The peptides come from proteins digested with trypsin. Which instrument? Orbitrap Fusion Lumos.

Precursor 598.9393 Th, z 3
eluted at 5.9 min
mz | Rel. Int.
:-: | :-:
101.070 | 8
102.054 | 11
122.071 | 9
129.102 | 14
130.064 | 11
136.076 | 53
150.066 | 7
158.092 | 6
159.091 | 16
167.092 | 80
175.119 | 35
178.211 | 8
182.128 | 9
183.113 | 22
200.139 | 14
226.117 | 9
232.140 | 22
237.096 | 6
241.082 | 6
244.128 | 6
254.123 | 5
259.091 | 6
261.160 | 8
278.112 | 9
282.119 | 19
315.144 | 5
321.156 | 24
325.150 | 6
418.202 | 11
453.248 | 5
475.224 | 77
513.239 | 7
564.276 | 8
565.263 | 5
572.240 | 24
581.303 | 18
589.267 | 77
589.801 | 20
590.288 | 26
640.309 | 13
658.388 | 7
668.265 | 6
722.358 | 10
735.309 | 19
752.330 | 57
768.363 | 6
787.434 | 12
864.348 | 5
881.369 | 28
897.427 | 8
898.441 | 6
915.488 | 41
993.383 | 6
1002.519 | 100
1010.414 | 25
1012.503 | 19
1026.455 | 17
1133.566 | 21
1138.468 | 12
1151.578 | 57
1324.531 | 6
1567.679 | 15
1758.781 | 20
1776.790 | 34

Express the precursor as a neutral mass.
It comes to 1793.796 Da, via (m/z − 1.00728) × 3.

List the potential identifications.
QVDKWQEEYNGGEGR
Conf.: 0.99

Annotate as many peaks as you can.
y5 475.224
y6 589.267
y7 752.330
Imm-Y 136.076
y1 175.119
y8 881.369
y9 1010.414
y6-NH3 572.240
y2 232.140
y7-NH3 735.309
b8-NH3 1026.455
Imm-W 159.091
y13 1567.679
a2 200.139
b5-NH3 640.309
y10 1138.468
Imm-E 102.054
y4 418.202
internal YN 278.112
a1 101.070
b8-H2O 2+ 513.239
y1-NH3 158.092
internal DK 244.128
internal EE-H2O 241.082
b3-H2O 325.150
b6-NH3 768.363
internal EE 259.091
y9-NH3 993.383
y8-NH3 864.348
internal WQ 315.144
b4-H2O 453.248

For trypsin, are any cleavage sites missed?
The number of missed sites is 1: after K4.

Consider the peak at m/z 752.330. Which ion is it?
m/z 752.330 represents y7, namely the last 7 residues (YNGGEGR), charge 1+.

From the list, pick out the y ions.
y1, y2, y4, y5, y6, y7, y8, y9, y10 and y13.

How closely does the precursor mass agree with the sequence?
m/z (calc) = 598.9396; error = -0.5 ppm.